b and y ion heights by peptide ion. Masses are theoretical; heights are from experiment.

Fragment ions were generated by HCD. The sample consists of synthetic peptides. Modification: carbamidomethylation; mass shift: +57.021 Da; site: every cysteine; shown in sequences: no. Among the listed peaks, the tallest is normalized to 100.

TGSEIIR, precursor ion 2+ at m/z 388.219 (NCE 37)
[
159.076	30.37 (b2)
175.119	100.00 (y1)
246.108	2.23 (b3)
288.203	39.11 (y2)
401.287	45.34 (y3)
530.330	18.29 (y4)
617.362	26.56 (y5)
674.383	32.08 (y6)
]

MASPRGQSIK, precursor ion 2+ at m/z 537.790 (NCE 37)
[
147.113	75.63 (y1)
203.085	53.03 (b2)
260.197	9.03 (y2)
290.117	10.24 (b3)
347.229	9.12 (y3)
364.679	4.50 (b7++)
393.235	9.32 (y7++)
408.195	5.75 (b8++)
436.751	24.12 (y8++)
472.270	18.15 (y9++)
532.309	8.02 (y5)
600.292	4.56 (b6)
728.351	13.50 (b7)
785.463	28.69 (y7)
815.383	100.00 (b8)
872.495	46.63 (y8)
928.467	33.79 (b9)
943.532	46.41 (y9)
]

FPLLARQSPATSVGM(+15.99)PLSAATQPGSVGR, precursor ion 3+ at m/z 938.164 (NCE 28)
[
175.119	6.96 (y1)
232.140	9.56 (y2)
245.128	5.76 (b2)
572.309	62.89 (y12++)
572.315	62.89 (y6)
620.836	15.17 (y13++)
635.351	6.01 (b12++)
700.374	9.22 (y7)
713.396	28.39 (b14++)
786.914	18.25 (b15++)
801.421	28.76 (y8)
872.458	34.52 (y9)
901.957	28.74 (y19++)
913.525	17.25 (b8)
943.496	37.50 (y10)
1030.528	67.68 (y11)
1081.615	9.25 (b10)
1143.612	6.96 (y12)
1182.663	9.61 (b11)
1240.664	100.00 (y13)
1269.695	11.96 (b12)
1284.682	6.54 (y26++)
1368.763	16.42 (b13)
1425.785	8.18 (b14)
1444.721	16.33 (y15)
1572.820	18.21 (b15)
]

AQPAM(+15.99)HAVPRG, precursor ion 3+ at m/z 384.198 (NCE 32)
[
200.103	30.64 (b2)
232.140	2.27 (y2)
318.682	50.98 (y6++)
329.193	45.56 (y3)
392.200	16.36 (y7++)
427.719	14.16 (y8++)
428.262	32.06 (y4)
460.226	7.43 (b9++)
476.245	30.49 (y9++)
499.299	100.00 (y5)
636.358	68.36 (y6)
783.393	6.05 (y7)
854.430	5.37 (y8)
]

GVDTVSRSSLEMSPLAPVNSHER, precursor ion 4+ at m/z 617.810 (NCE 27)
[
157.097	27.51 (b2)
175.119	8.04 (y1)
272.124	10.67 (b3)
373.172	6.98 (b4)
373.868	18.93 (y10+++)
402.879	6.71 (y11+++)
419.712	37.18 (y7++)
455.230	27.25 (y8++)
472.240	5.03 (b5)
511.773	7.07 (y9++)
556.279	3.14 (y15+++)
559.272	4.67 (b6)
560.299	100.00 (y10++)
585.289	6.76 (y16+++)
603.815	34.40 (y11++)
631.806	6.42 (b12++)
637.323	5.29 (y17+++)
666.334	18.73 (y18+++)
669.335	14.03 (y12++)
675.322	11.48 (b13++)
699.357	5.29 (y19+++)
715.373	8.75 (b7)
733.039	3.98 (y20+++)
733.856	7.48 (y13++)
741.364	7.56 (y6)
765.374	12.26 (b22+++)
771.381	21.95 (y21+++)
780.390	7.00 (b15++)
790.398	9.83 (y14++)
802.405	5.36 (b8)
833.914	4.57 (y15++)
838.417	87.74 (y7)
877.431	4.94 (y16++)
889.437	6.92 (b9)
909.454	24.52 (y8)
1002.521	7.82 (b10)
1022.538	11.15 (y9)
1119.591	13.06 (y10)
1131.564	10.02 (b11)
1262.604	3.73 (b12)
]

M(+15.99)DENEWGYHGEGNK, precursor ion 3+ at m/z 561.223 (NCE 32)
[
147.113	30.71 (y1)
261.156	7.40 (y2)
263.070	52.39 (b2)
318.177	29.79 (y3)
321.154	63.53 (y6++)
392.112	23.95 (b3)
402.685	17.14 (y7++)
431.196	100.00 (y8++)
447.220	9.35 (y4)
504.241	87.60 (y5)
506.155	7.95 (b4)
524.236	79.88 (y9++)
588.757	18.59 (y10++)
635.198	11.96 (b5)
641.300	57.23 (y6)
645.779	40.19 (y11++)
682.746	0.56 (b11++)
710.300	16.72 (y12++)
767.813	16.24 (y13++)
804.363	15.56 (y7)
821.277	0.74 (b6)
861.385	58.94 (y8)
878.299	1.98 (b7)
1041.362	2.52 (b8)
1047.464	26.73 (y9)
1176.507	4.74 (y10)
1290.550	1.90 (y11)
]

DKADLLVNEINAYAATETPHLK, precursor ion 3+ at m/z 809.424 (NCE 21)
[
147.113	21.88 (y1)
244.129	14.01 (b2)
413.227	15.76 (y7++)
448.745	9.37 (y8++)
484.264	24.44 (y9++)
494.309	57.37 (y4)
543.277	22.83 (b5)
556.303	10.85 (b10++)
565.796	18.87 (y10++)
595.356	31.91 (y5)
601.314	12.12 (y11++)
613.325	24.78 (b11++)
648.843	60.30 (b12++)
656.361	25.15 (b6)
658.336	20.87 (y12++)
724.399	35.72 (y6)
730.375	30.76 (b13++)
755.430	26.37 (b7)
765.894	46.14 (b14++)
779.399	12.82 (y14++)
801.412	51.42 (b15++)
825.446	63.43 (y7)
836.420	31.05 (y15++)
851.936	12.24 (b16++)
869.473	11.96 (b8)
885.955	30.25 (y16++)
896.484	84.52 (y8)
942.497	22.99 (y17++)
966.981	24.12 (b18++)
967.521	100.00 (y9)
998.515	20.43 (b9)
1056.552	19.90 (y19++)
1084.037	17.71 (b20++)
1092.071	37.26 (y20++)
1111.599	16.80 (b10)
1130.584	35.55 (y10)
1140.579	21.97 (b21++)
1201.621	13.67 (y11)
1296.679	21.77 (b12)
1315.664	15.11 (y12)
]

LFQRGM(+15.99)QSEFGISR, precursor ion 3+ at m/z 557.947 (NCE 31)
[
175.119	22.62 (y1)
261.160	19.47 (b2)
262.151	12.34 (y2)
290.166	8.83 (y5++)
375.235	6.04 (y3)
432.257	55.86 (y4)
439.221	6.42 (b7++)
482.737	3.45 (b8++)
547.258	9.95 (b9++)
579.325	75.83 (y5)
642.312	14.92 (y11++)
706.341	100.00 (y12++)
708.367	35.28 (y6)
749.361	16.21 (b13++)
749.376	16.21 (b6)
779.875	57.71 (y13++)
795.400	22.78 (y7)
1093.510	6.59 (b9)
]

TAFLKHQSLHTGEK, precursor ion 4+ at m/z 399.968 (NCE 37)
[
147.113	73.10 (y1)
173.092	56.15 (b2)
276.155	20.30 (y2)
276.157	20.30 (b7+++)
286.145	13.55 (y5++)
333.177	53.42 (y3)
342.687	2.56 (y6++)
346.177	6.42 (y9+++)
434.225	100.00 (y4)
518.762	62.65 (y9++)
571.283	56.25 (y5)
582.810	9.15 (y10++)
639.352	2.99 (y11++)
684.367	14.06 (y6)
771.400	45.34 (y7)
899.458	27.25 (y8)
1036.517	19.30 (y9)
]

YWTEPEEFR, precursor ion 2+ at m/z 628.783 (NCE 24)
[
175.119	1.01 (y1)
322.187	2.31 (y2)
339.166	3.94 (y5++)
350.150	42.09 (b2)
451.198	6.95 (b3)
547.251	7.51 (y8++)
580.240	5.11 (b4)
677.325	56.25 (y5)
806.368	17.79 (y6)
907.416	100.00 (y7)
935.378	0.71 (b7)
1093.495	4.01 (y8)
]

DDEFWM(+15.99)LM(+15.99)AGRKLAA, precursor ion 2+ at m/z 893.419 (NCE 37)
[
161.092	3.88 (y2)
231.061	74.90 (b2)
360.104	100.00 (b3)
402.271	4.73 (y4)
507.172	21.66 (b4)
547.296	2.32 (y10++)
558.372	3.91 (y5)
615.394	21.15 (y6)
686.431	36.18 (y7)
693.251	13.04 (b5)
833.466	13.64 (y8)
840.287	4.34 (b6)
946.550	17.24 (y9)
1093.586	4.65 (y10)
]

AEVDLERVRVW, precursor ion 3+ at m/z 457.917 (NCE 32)
[
201.087	23.45 (b2)
205.097	3.89 (y1)
300.155	0.36 (b3)
304.166	1.78 (y2)
358.222	7.17 (y5++)
415.182	0.11 (b4)
422.743	2.61 (y6++)
460.267	1.52 (y3)
479.285	45.95 (y7++)
536.799	35.50 (y8++)
559.335	2.38 (y4)
586.333	100.00 (y9++)
650.854	30.98 (y10++)
715.436	0.12 (y5)
844.479	0.08 (y6)
957.563	0.06 (y7)
1072.590	0.10 (y8)
]

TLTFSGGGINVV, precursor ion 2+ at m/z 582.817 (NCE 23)
[
118.086	20.34 (y1)
215.139	44.82 (b2)
217.155	25.20 (y2)
834.436	16.63 (b9)
948.479	100.00 (b10)
950.494	16.87 (y10)
1047.547	49.78 (b11)
]

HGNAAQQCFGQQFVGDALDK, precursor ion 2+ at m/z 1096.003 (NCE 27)
[
147.113	18.80 (y1)
195.088	21.04 (b2)
262.140	33.54 (y2)
309.131	16.64 (b3)
375.224	25.39 (y3)
380.168	28.39 (b4)
446.261	62.40 (y4)
451.205	39.28 (b5)
561.288	11.27 (y5)
579.263	33.76 (b6)
618.309	100.00 (y6)
664.283	19.38 (b12++)
707.322	28.37 (b7)
717.378	32.62 (y7)
737.818	22.09 (b13++)
787.352	8.40 (b14++)
864.446	34.74 (y8)
867.353	20.85 (b8)
873.376	3.88 (b16++)
908.895	3.74 (b17++)
992.505	15.33 (y9)
998.963	3.06 (y18++)
1014.421	32.98 (b9)
1022.950	4.97 (b19++)
1027.473	16.38 (y19++)
1071.443	8.95 (b10)
1120.563	6.01 (y10)
1177.585	30.93 (y11)
1199.501	25.85 (b11)
1324.653	15.84 (y12)
1327.560	25.68 (b12)
1474.628	23.74 (b13)
1484.684	24.63 (y13)
1573.696	45.26 (b14)
1612.742	13.45 (y14)
1630.718	4.85 (b15)
1740.801	9.77 (y15)
1745.745	24.73 (b16)
1811.838	9.23 (y16)
1816.782	7.37 (b17)
1882.875	6.48 (y17)
1929.866	6.03 (b18)
1996.918	4.02 (y18)
]